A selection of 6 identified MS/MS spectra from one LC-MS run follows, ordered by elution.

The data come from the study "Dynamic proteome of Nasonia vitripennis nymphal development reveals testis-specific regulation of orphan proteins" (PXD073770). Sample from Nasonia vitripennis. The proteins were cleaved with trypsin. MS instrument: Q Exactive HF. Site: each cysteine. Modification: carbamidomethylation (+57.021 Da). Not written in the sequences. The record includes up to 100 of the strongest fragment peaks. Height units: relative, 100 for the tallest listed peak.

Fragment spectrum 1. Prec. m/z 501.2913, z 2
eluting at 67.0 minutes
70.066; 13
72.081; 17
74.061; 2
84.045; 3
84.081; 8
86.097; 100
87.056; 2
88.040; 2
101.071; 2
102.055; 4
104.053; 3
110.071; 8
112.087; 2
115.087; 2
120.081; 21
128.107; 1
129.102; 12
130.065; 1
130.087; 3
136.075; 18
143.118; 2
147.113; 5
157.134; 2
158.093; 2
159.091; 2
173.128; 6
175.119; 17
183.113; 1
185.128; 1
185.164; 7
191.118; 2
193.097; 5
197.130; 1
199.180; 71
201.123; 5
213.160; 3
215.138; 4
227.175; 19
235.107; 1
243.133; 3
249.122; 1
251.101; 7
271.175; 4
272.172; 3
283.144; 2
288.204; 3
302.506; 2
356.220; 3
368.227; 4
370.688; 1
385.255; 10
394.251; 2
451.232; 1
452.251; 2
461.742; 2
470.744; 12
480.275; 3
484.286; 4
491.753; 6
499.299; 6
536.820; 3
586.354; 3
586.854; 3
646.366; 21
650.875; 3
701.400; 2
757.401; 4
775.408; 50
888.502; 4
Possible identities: {"LIEFNPLR": "99%"}
From protein: Galactokinase (A0A7M7Q5Z6)
Protein's organism: Nasonia vitripennis
Matched peaks: 86.097 immonium L/I, 199.180 a(2)+, 775.408 y(6)+, 120.081 immonium F, 646.366 y(5)+, 227.175 b(2)+, 175.119 y(1)+, 70.066 immonium P, 385.255 y(3)+, 499.299 y(4)+, 888.502 y(7)+, 102.055 immonium E, 215.138 internal IE-CO, 368.227 y(3)-NH3+, 757.401 y(6)-H2O+, 271.175 y(2)-NH3+, 243.133 internal IE, 356.220 b(3)+, 84.045 immonium E-H2O, 288.204 y(2)+, 112.087 immonium R-NH3, 158.093 y(1)-NH3+, 87.056 immonium N

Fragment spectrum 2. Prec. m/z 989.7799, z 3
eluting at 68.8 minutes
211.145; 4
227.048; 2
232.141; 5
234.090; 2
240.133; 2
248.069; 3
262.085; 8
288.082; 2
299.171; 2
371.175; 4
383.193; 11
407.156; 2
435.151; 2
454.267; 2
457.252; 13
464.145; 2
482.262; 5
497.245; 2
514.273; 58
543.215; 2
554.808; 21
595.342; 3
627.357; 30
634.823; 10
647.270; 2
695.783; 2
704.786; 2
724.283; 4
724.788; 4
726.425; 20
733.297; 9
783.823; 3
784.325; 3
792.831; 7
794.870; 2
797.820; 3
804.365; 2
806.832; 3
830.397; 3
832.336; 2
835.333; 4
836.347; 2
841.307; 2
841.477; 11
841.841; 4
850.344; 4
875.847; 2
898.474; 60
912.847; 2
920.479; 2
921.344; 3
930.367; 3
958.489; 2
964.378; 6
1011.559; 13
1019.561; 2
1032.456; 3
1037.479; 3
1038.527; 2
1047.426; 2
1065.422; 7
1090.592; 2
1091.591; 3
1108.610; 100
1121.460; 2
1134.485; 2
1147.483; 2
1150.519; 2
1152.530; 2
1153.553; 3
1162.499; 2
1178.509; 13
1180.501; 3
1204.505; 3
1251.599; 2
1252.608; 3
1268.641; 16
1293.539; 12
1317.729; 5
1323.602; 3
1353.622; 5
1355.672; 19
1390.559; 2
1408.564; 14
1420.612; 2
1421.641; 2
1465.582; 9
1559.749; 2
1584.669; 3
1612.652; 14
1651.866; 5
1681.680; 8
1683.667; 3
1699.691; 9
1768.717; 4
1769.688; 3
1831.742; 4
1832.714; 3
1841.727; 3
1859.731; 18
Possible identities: {"TCSDTNRETLDDGFSCPIGDVIGPQGR": "99%"}
From protein: Chitin-binding type-2 domain-containing protein (100115255, A0A7M6UDL0)
Protein's organism: Nasonia vitripennis
Matched peaks: 1108.610 y(11)+, 898.474 y(9)+, 514.273 y(5)+, 627.357 y(6)+, 554.808 y(11)++, 726.425 y(7)+, 1355.672 y(13)+, 1859.731 b(16)+, 1268.641 y(12)+, 1612.652 b(14)+, 1408.564 b(12)+, 457.252 y(4)+, 1178.509 b(10)+, 1011.559 y(10)+, 1293.539 b(11)+, 383.193 internal PIGD, 634.823 y(12)++, 1699.691 b(15)+, 1465.582 b(13)+, 733.297 b(13)++, 1681.680 b(15)-H2O+, 262.085 b(2)+, 1065.422 b(9)+, 964.378 b(8)+, 482.262 internal PIGDV, 232.141 y(2)+, 1353.622 y(25)++, 371.175 internal CPI, 841.841 b(15)-NH3++, 850.344 b(15)++, 724.788 b(13)-NH3++, 211.145 internal PI, 835.333 b(7)+, 595.342 internal PIGDVI, 806.832 b(14)++, 248.069 internal CS, 1584.669 a(14)+, 797.820 b(14)-H2O++, 1091.591 y(11)-NH3+, 930.367 b(16)++, 1150.519 a(10)+, 497.245 y(5)-NH3+, 1090.592 y(11)-H2O+, 704.786 b(12)++, 1559.749 y(15)+, 647.270 b(11)++, 407.156 internal DGFS, 435.151 internal DDGF, 1121.460 b(20)++, 288.082 internal DDG, 464.145 b(4)+, 234.090 a(2)+, 695.783 b(12)-H2O++, 1390.559 b(12)-H2O+

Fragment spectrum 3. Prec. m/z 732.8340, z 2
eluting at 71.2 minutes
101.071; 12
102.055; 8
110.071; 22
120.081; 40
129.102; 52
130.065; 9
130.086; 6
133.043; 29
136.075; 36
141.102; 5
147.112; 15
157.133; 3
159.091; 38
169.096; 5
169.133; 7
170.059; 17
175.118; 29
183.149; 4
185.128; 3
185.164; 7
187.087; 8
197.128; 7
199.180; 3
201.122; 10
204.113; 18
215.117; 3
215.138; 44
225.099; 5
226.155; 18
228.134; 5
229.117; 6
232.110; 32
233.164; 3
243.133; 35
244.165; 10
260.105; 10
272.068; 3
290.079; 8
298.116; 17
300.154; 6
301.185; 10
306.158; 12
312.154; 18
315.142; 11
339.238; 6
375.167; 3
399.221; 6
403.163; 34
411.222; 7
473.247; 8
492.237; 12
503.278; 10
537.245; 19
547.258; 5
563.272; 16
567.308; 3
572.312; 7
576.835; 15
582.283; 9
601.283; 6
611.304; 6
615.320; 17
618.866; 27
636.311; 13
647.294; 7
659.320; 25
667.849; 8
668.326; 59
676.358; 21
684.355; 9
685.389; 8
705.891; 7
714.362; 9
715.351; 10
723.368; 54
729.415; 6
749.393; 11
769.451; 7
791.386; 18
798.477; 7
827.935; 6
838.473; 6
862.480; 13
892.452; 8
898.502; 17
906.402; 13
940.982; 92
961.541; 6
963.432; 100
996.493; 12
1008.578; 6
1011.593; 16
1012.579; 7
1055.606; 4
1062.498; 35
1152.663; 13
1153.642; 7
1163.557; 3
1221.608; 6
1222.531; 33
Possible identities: {"IECVGDDIAWMR": "99%"}
From protein: Phosphoenolpyruvate carboxykinase [GTP] (100115526, A0A7M7G288)
Protein's organism: Nasonia vitripennis
Matched peaks: 963.432 y(8)+, 215.138 a(2)+, 159.091 immonium W, 243.133 b(2)+, 1062.498 y(9)+, 403.163 b(3)+, 1222.531 y(10)+, 133.043 immonium C(cam), 175.118 y(1)+, 676.358 y(5)+, 791.386 y(6)+, 563.272 y(4)+, 906.402 y(7)+, 492.237 y(3)+, 306.158 y(2)+, 102.055 immonium E, 300.154 internal DIA, 375.167 a(3)+
Apparently also in the isolation window: SDIGEVLLVGGM[Oxidation]TR [z=2] - 537.245 y(5)+, 601.283 b(6)+, 636.311 y(6)+, 714.362 b(7)+, 749.393 y(7)+, 862.480 y(8)+, 961.541 y(9)+

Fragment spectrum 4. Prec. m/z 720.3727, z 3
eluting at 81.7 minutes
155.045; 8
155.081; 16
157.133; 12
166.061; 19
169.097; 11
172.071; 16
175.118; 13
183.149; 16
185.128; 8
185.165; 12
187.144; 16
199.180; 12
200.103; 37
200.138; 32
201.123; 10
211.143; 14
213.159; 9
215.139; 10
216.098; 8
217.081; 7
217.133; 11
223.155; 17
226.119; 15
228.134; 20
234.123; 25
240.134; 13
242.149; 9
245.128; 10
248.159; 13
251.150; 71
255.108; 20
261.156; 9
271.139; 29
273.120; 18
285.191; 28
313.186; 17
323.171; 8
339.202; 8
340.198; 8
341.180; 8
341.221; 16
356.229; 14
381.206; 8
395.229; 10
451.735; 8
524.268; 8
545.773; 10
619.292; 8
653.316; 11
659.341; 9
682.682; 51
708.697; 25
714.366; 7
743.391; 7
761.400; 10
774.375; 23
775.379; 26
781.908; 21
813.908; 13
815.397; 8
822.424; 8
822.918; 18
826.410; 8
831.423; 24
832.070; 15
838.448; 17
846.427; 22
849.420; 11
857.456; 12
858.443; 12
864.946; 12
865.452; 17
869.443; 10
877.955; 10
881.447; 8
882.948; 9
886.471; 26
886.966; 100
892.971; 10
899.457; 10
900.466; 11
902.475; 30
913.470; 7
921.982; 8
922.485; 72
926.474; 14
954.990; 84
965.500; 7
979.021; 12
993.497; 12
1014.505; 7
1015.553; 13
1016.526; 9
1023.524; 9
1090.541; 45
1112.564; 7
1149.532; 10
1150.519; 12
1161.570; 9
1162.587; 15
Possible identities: {"LHGCVLTLVERLDEEFTK": "90%"}
From protein: Eukaryotic translation initiation factor 3 subunit C (A0A7M7QF20)
Protein's organism: Nasonia vitripennis
Matched peaks: 954.990 y(16)++, 251.150 b(2)+, 682.682 y(17)+++, 223.155 a(2)+, 926.474 y(15)++, 248.159 y(2)+, 653.316 y(5)+, 1149.532 y(9)-NH3+, 395.229 y(3)+, 882.948 b(15)++, 1023.524 y(17)++, 524.268 y(4)+, 714.366 precursor-H2O+++, 1014.505 y(17)-H2O++

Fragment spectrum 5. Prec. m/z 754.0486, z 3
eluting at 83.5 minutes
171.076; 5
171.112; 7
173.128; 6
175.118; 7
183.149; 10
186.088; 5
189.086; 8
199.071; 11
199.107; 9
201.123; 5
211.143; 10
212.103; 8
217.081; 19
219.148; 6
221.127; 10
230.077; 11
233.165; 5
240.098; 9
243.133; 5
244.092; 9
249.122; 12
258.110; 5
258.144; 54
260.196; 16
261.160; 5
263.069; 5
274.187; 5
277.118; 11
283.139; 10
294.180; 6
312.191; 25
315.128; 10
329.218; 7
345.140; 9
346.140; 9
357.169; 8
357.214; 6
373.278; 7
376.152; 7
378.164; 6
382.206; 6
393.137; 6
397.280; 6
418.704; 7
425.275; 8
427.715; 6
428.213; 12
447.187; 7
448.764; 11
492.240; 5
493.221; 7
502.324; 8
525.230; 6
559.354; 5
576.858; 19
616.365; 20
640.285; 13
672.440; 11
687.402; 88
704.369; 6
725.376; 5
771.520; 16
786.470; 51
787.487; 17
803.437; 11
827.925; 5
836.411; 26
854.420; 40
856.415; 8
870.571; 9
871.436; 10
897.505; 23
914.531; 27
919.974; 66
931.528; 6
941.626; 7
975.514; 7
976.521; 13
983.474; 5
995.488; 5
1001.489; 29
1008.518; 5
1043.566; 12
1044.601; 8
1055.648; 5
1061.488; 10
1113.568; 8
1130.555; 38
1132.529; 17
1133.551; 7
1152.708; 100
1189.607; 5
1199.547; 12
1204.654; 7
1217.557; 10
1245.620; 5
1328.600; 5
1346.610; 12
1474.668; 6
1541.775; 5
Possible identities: {"KGFCFITFESEQVANELLK": "99%"}
From protein: RRM domain-containing protein (100120768, A0A7M7LRB5)
Protein's organism: Nasonia vitripennis
Matched peaks: 687.402 y(6)+, 786.470 y(7)+, 854.420 b(7)+, 1130.555 b(9)+, 1001.489 b(8)+, 914.531 y(8)+, 836.411 b(7)-H2O+, 897.505 y(8)-NH3+, 616.365 y(5)+, 260.196 y(2)+, 640.285 b(5)+, 1199.547 b(10)-H2O+, 428.213 internal EQVA, 1346.610 b(11)+, 1043.566 y(9)+, 448.764 y(8)-H2O++, 315.128 internal ANE, 1217.557 b(10)+, 345.140 internal SEQ, 1113.568 y(10)-NH3+, 502.324 y(4)+, 373.278 y(3)+, 493.221 b(4)+, 418.704 b(7)-H2O++, 378.164 internal TFE, 427.715 b(7)++, 1474.668 b(12)+, 983.474 b(8)-H2O+, 1328.600 b(11)-H2O+, 492.240 b(8)-H2O++
Apparently also in the isolation window: SGLVPNAVVLVATIR [z=2] - 175.118 y(1)+, 258.144 b(3)+, 357.214 b(4)+, 559.354 y(5)+, 672.440 y(6)+, 870.571 y(8)+, 1055.648 y(10)+, 1152.708 y(11)+

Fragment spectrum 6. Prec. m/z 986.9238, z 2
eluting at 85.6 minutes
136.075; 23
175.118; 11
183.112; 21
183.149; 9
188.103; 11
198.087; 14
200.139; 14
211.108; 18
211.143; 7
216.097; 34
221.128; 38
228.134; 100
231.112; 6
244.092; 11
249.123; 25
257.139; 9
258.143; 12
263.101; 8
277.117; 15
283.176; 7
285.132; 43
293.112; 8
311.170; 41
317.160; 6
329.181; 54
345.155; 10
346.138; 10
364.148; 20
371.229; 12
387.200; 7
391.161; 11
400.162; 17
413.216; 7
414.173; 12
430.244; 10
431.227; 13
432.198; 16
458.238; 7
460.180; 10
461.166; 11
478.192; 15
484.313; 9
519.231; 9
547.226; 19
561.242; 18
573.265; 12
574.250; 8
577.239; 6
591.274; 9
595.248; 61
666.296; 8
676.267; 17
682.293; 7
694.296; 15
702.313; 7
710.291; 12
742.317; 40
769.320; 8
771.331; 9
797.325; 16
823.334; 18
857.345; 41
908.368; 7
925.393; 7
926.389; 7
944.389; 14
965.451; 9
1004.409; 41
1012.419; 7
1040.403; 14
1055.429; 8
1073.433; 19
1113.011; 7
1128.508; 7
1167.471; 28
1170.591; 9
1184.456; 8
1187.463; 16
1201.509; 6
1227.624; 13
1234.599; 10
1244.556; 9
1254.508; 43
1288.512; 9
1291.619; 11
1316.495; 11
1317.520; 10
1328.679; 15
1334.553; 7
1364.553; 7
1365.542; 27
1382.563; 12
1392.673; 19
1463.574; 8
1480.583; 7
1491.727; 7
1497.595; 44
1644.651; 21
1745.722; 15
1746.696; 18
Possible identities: {"INTFDQSYFDFHFEY": "99%"}
From protein: Eukaryotic translation initiation factor 3 subunit I (A0A7M7T8S0)
Protein's organism: Nasonia vitripennis
Matched peaks: 228.134 b(2)+, 595.248 y(4)+, 329.181 b(3)+, 1497.595 y(11)+, 1254.508 y(9)+, 285.132 internal FH, 311.170 b(3)-H2O+, 857.345 y(6)+, 1004.409 y(7)+, 742.317 y(5)+, 221.128 internal TF-CO, 216.097 internal NT, 1167.471 y(8)+, 1365.542 y(10)-NH3+, 249.123 internal TF, 136.075 immonium Y, 1644.651 y(12)+, 364.148 internal TFD, 547.226 internal FDFH, 211.108 b(2)-NH3+, 561.242 internal FHFE, 400.162 internal DFH, 277.117 internal FE, 1745.722 y(13)+, 478.192 internal NTFD, 200.139 a(2)+, 198.087 internal NT-H2O, 1382.563 y(10)+, 573.265 b(5)-H2O+, 414.173 internal HFE, 188.103 internal NT-CO, 244.092 internal DQ, 391.161 internal FDQ, 346.138 internal TFD-H2O, 257.139 internal FH-CO, 591.274 b(5)+, 263.101 internal FD, 574.250 b(5)-NH3+, 293.112 y(2)-H2O+, 1364.553 y(10)-H2O+, 458.238 b(4)-H2O+, 702.313 b(6)-NH3+, 577.239 y(4)-H2O+, 231.112 internal TF-H2O